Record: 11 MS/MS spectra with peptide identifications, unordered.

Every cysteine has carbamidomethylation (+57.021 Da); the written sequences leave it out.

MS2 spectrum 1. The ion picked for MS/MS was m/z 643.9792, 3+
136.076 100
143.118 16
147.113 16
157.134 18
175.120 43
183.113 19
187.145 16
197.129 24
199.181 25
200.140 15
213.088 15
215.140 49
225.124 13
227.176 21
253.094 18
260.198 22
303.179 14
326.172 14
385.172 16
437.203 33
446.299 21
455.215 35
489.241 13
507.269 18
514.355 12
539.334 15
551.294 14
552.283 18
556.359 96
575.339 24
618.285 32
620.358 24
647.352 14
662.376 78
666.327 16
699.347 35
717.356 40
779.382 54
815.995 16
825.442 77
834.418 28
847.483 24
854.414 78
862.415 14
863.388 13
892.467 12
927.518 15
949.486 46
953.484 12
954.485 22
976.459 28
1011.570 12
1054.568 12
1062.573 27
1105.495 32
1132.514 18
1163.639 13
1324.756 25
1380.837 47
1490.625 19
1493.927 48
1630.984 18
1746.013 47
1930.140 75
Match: LSVHDFYNEYSESVIK 99%
Error: +0.1 ppm
Ions assigned:
- y1, 147.113
- y2, 260.198
- y4, 446.299
- y5, 575.339
- y6, 662.376
- y7, 825.442
- y8, 954.485
- b5, 552.283
- b6, 699.347
- b7, 862.415
- b8, 976.459
- b9, 1105.495
- y4-17^2+, 215.140
- b2-18, 183.113
- a7, 834.418
- immonium Y, 136.076

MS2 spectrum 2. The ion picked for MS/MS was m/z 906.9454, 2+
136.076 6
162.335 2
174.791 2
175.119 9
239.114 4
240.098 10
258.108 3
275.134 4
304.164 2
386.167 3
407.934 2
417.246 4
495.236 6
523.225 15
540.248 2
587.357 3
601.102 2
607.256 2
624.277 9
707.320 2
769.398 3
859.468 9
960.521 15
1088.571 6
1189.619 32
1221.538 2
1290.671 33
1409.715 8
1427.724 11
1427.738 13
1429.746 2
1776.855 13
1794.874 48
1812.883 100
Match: (ac)-SQQHTTQTSGQGLLER 99%
Error: +0.0 ppm
Ions assigned:
- y1, 175.119
- y2, 304.164
- y3, 417.246
- y5, 587.357
- y8, 859.468
- y9, 960.521
- y10, 1088.571
- y11, 1189.619
- y12, 1290.671
- y13, 1427.724
- b2, 258.108
- b3, 386.167
- b4, 523.225
- b5, 624.277
- y13-18, 1409.715
- y14-18^2+, 769.398
- b2-18, 240.098
- b5-17, 607.256
- b6-18, 707.320
- a4, 495.236
- p, 1812.883
- internal HT, 239.114

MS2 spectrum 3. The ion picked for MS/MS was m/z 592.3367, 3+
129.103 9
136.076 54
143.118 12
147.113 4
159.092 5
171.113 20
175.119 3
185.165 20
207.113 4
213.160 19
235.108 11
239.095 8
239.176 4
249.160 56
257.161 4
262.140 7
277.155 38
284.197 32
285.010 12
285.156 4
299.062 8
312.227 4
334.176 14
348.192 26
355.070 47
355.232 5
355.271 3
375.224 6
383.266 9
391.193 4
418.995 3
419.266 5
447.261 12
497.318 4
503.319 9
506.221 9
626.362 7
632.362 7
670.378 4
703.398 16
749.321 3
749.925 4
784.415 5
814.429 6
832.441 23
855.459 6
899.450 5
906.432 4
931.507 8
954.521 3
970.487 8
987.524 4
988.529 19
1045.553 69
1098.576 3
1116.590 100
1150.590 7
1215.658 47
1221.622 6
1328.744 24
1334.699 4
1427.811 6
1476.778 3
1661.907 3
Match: IYAVLVAGGVEAEKLDK 99%
Error: +0.3 ppm
Ions assigned:
- y1, 147.113
- y2, 262.140
- y3, 375.224
- y4, 503.319
- y5, 632.362
- y6, 703.398
- y7, 832.441
- y8, 931.507
- y9, 988.529
- y10, 1045.553
- y11, 1116.590
- y12, 1215.658
- y13, 1328.744
- y14, 1427.811
- y15^2+, 749.925
- y16, 1661.907
- b2, 277.155
- b3, 348.192
- b4, 447.261
- y1-18, 129.103
- y7-18, 814.429
- y11-18, 1098.576
- a2, 249.160
- a4, 419.266
- internal AV-28, 143.118
- internal AV, 171.113
- internal VL-28, 185.165
- internal YA-28, 207.113
- internal VL, 213.160
- internal YA, 235.108
- internal AVL, 284.197
- internal VAGG, 285.156
- internal VLV, 312.227
- internal YAV, 334.176
- internal AVLV, 383.266
- immonium Y, 136.076

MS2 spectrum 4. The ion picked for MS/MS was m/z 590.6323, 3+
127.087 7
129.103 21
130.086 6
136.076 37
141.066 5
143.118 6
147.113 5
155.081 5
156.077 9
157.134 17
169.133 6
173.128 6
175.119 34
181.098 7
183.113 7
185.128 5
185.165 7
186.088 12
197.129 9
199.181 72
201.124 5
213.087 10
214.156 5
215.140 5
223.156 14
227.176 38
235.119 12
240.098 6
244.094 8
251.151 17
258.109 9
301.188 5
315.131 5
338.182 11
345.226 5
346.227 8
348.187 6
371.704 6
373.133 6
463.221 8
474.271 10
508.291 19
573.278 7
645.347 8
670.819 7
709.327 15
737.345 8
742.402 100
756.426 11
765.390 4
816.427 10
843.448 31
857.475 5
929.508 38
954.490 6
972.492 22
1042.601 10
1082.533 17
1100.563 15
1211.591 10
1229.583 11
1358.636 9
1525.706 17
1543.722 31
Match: LLANEEQETPHGLYR 99%
Error: +0.4 ppm
Ions assigned:
- y1, 175.119
- y2, 338.182
- y4, 508.291
- y5, 645.347
- y6, 742.402
- y6^2+, 371.704
- y7, 843.448
- y8, 972.492
- y10, 1229.583
- y11, 1358.636
- y13, 1543.722
- b2, 227.176
- y9-18, 1082.533
- y10-18, 1211.591
- y11-18^2+, 670.819
- y13-18, 1525.706
- a2, 199.181
- internal LA-28, 157.134
- internal LA, 185.128
- internal AN, 186.088
- internal PH, 235.119
- internal EQ-18, 240.098
- internal NE, 244.094
- internal EQ, 258.109
- internal ANE, 315.131
- internal NEE, 373.133
- immonium Y, 136.076

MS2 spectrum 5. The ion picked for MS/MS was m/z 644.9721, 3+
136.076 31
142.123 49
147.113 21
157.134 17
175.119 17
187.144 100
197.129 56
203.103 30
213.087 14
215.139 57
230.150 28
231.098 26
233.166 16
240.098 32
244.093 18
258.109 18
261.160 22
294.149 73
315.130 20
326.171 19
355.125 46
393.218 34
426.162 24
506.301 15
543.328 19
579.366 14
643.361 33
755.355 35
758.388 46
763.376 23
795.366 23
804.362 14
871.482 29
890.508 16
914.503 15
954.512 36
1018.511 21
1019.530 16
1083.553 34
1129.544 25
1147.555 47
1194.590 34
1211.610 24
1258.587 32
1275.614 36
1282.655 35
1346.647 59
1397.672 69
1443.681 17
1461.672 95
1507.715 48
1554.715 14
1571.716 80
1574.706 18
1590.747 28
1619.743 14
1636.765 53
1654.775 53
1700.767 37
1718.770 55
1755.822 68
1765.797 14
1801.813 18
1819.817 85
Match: ITEQDAQEM(ox)IDHLVM(ox)K 99%
Error: -1.2 ppm
Ions assigned:
- y1, 147.113
- y2, 294.149
- y3, 393.218
- y4, 506.301
- y5, 643.361
- y6, 758.388
- y8, 1018.511
- y9, 1147.555
- y10, 1275.614
- y11, 1346.647
- y12, 1461.672
- y13^2+, 795.366
- y14, 1718.770
- y15, 1819.817
- b2, 215.139
- y2-64, 230.150
- y5-64, 579.366
- y8-64, 954.512
- y9-64, 1083.553
- y9-18, 1129.544
- y10-64, 1211.610
- y10-17, 1258.587
- y11-64, 1282.655
- y12-64, 1397.672
- y13-18, 1571.716
- y13-64^2+, 763.376
- y14-64, 1654.775
- y14-18, 1700.767
- y15-64, 1755.822
- y15-18, 1801.813
- b2-18, 197.129
- b3-18, 326.171
- a2, 187.144
- internal TE-28, 203.103
- internal TE-18, 213.087
- internal TE, 231.098
- internal EQ-18, 240.098
- internal QD, 244.093
- internal EQ, 258.109
- internal QDA, 315.130
- y8 13C, 1019.530

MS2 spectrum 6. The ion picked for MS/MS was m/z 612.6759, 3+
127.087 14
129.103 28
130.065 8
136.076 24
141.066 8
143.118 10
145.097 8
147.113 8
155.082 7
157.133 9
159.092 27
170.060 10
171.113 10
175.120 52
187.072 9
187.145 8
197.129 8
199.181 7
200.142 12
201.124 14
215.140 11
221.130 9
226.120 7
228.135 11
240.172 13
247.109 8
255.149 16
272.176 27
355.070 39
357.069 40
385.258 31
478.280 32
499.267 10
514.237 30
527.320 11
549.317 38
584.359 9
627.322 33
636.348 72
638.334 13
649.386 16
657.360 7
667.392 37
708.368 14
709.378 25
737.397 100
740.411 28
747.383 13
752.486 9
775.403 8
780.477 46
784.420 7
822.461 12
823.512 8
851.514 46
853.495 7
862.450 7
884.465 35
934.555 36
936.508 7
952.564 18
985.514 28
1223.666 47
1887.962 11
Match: LARPGATLATFTSAGFVR 99%
Error: +0.3 ppm
Ions assigned:
- y1, 175.120
- y4, 478.280
- y5, 549.317
- y6, 636.348
- y7, 737.397
- y8, 884.465
- y9, 985.514
- y15^3+, 499.267
- b7, 667.392
- b8, 780.477
- b9, 851.514
- b10, 952.564
- b7-18, 649.386
- b10-18, 934.555
- b17-18^2+, 822.461
- a2, 157.133
- a8, 752.486
- a9, 823.512
- internal PG-28, 127.087
- internal PG, 155.082
- internal TL-28, 187.145
- internal TL-18, 197.129
- internal TL, 215.140
- internal PGA, 226.120

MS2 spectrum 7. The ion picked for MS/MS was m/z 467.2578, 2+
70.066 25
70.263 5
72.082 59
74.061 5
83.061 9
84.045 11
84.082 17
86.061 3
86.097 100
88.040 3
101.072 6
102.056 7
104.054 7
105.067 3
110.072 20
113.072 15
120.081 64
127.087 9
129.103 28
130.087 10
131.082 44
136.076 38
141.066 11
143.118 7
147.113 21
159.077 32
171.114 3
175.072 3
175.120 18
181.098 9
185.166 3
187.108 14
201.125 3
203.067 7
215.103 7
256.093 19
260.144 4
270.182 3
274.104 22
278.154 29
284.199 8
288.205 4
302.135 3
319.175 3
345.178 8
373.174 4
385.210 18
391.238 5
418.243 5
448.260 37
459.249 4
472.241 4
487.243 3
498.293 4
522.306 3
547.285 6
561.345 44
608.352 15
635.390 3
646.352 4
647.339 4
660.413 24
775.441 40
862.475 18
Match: ASDVLGIMK 99%
Error: +1.0 ppm
Ions assigned:
- y1, 147.113
- y2, 278.154
- y3, 391.238
- y4, 448.260
- y5, 561.345
- y6, 660.413
- y7, 775.441
- y8, 862.475
- b2, 159.077
- b3, 274.104
- b4, 373.174
- y1-18, 129.103
- y1-17, 130.087
- y2-18, 260.144
- b2-18, 141.066
- b3-18, 256.093
- a2, 131.082
- a4, 345.178
- internal LG-28, 143.118
- internal LG, 171.114
- internal SD-28, 175.072
- internal DV-28, 187.108
- internal SD, 203.067
- internal DV, 215.103
- internal VLG, 270.182
- internal LGI, 284.199
- internal SDV, 302.135
- internal DVLG, 385.210
- immonium V, 72.082
- immonium K-17, 84.082
- immonium L/I, 86.097
- immonium D, 88.040
- immonium M, 104.054

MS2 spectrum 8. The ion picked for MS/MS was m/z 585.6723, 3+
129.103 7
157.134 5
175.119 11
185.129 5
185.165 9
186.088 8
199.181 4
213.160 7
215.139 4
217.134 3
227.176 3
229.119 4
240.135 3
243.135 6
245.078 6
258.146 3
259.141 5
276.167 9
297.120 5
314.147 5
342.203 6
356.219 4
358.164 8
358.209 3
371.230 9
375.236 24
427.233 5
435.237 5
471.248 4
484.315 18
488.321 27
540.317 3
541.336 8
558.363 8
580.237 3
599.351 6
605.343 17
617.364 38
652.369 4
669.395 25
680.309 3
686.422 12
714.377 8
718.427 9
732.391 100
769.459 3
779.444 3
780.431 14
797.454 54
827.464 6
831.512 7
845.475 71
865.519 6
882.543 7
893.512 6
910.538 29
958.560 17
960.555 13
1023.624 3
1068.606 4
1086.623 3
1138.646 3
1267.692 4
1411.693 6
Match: KELLGQQLLDEIVTR 99%
Error: +0.7 ppm
Ions assigned:
- y1, 175.119
- y2, 276.167
- y3, 375.236
- y4, 488.321
- y5, 617.364
- y6, 732.391
- y7, 845.475
- y8, 958.560
- y9, 1086.623
- b2, 258.146
- b3, 371.230
- b4, 484.315
- b5, 541.336
- b6, 669.395
- b7, 797.454
- b8, 910.538
- b9, 1023.624
- b10, 1138.646
- b11, 1267.692
- y2-17, 259.141
- y3-17, 358.209
- y5-18, 599.351
- y6-18, 714.377
- y7-18, 827.464
- y9-18, 1068.606
- b2-18, 240.135
- b6-17, 652.369
- b7-18, 779.444
- b7-17, 780.431
- b8-17, 893.512
- a7, 769.459
- a8, 882.543
- internal IV-28, 185.165
- internal GQ, 186.088
- internal LL-28, 199.181
- internal IV, 213.160
- internal EL-28, 215.139
- internal LL, 227.176
- internal LD, 229.119
- internal EL, 243.135
- internal DE, 245.078
- internal GQQ, 314.147
- internal LLD, 342.203
- internal ELL, 356.219
- internal LDE, 358.164
- internal LGQQ, 427.233
- internal LLDE, 471.248

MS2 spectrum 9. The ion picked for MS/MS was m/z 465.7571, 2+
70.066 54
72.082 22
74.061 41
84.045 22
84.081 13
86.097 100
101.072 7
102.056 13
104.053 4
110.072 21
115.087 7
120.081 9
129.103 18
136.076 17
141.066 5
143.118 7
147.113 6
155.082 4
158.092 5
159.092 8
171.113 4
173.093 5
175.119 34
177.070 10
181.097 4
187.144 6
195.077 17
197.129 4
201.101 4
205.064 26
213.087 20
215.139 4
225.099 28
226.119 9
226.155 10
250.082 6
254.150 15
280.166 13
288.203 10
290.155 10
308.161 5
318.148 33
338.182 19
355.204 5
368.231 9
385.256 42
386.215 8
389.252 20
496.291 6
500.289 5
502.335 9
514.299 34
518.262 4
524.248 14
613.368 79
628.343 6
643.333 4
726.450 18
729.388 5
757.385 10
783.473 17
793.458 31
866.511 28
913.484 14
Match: M(ox)GLVEPLR 99%
Error: -0.8 ppm
Ions assigned:
- y1, 175.119
- y2, 288.203
- y3, 385.256
- y4, 514.299
- y5, 613.368
- y6, 726.450
- y7, 783.473
- b2, 205.064
- b3, 318.148
- y1-17, 158.092
- y3-17, 368.231
- y4-18, 496.291
- b2-64, 141.066
- b3-64, 254.150
- a2, 177.070
- a3, 290.155
- internal GL-28, 143.118
- internal GL, 171.113
- immonium P, 70.066
- immonium V, 72.082
- immonium E-18, 84.045
- immonium L/I, 86.097
- immonium E, 102.056
- immonium M, 104.053

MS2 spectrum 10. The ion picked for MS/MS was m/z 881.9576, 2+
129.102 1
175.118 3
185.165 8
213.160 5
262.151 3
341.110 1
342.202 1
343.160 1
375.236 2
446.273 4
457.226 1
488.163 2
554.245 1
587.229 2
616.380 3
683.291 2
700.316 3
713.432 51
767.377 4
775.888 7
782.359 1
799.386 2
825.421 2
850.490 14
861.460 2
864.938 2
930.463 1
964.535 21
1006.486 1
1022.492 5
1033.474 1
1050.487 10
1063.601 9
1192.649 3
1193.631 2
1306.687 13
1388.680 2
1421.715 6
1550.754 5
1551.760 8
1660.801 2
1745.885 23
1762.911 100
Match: LVEDNEVNHPGLAISR 99%
Error: -0.2 ppm
Ions assigned:
- y1, 175.118
- y2, 262.151
- y3, 375.236
- y4, 446.273
- y6, 616.380
- y7, 713.432
- y8, 850.490
- y9, 964.535
- y10, 1063.601
- y11, 1192.649
- y12, 1306.687
- y13, 1421.715
- y14, 1550.754
- y14^2+, 775.888
- y15^2+, 825.421
- b2, 213.160
- b3, 342.202
- b4, 457.226
- b6, 700.316
- b7, 799.386
- b9, 1050.487
- b13, 1388.680
- y14-17^2+, 767.377
- b5-17, 554.245
- b6-17, 683.291
- b7-17, 782.359
- a2, 185.165
- a9, 1022.492
- p, 1762.911
- internal NEV, 343.160
- internal EDNE, 488.163
- y14 13C, 1551.760

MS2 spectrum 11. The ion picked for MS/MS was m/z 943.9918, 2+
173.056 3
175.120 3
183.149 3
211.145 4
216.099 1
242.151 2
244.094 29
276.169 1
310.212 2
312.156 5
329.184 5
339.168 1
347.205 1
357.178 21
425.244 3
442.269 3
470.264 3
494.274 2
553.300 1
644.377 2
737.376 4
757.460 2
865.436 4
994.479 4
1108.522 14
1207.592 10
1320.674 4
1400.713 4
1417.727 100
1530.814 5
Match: DGALLPLVNEQGWFATR 99%
Error: +0.2 ppm
Ions assigned:
- y1, 175.120
- y2, 276.169
- y3, 347.205
- y4, 494.274
- y6, 737.376
- y7, 865.436
- y8, 994.479
- y9, 1108.522
- y11, 1320.674
- y12, 1417.727
- y13, 1530.814
- b2, 173.056
- b3, 244.094
- b4, 357.178
- b5, 470.264
- y12-17, 1400.713
- b4-18, 339.168
- a3, 216.099
- a4, 329.184
- a5, 442.269
- internal LP-28, 183.149
- internal LP, 211.145
- internal GAL, 242.151
- internal PLV, 310.212
- internal PLVNE, 553.300

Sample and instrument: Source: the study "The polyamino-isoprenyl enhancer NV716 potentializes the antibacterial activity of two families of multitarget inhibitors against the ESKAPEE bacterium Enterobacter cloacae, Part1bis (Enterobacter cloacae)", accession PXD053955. Organism(s): Enterobacter cloacae. Cleaved with trypsin. Acquired on Q Exactive Plus. Processing: isotope clusters collapsed and converted to charge 1; other peaks left as measured.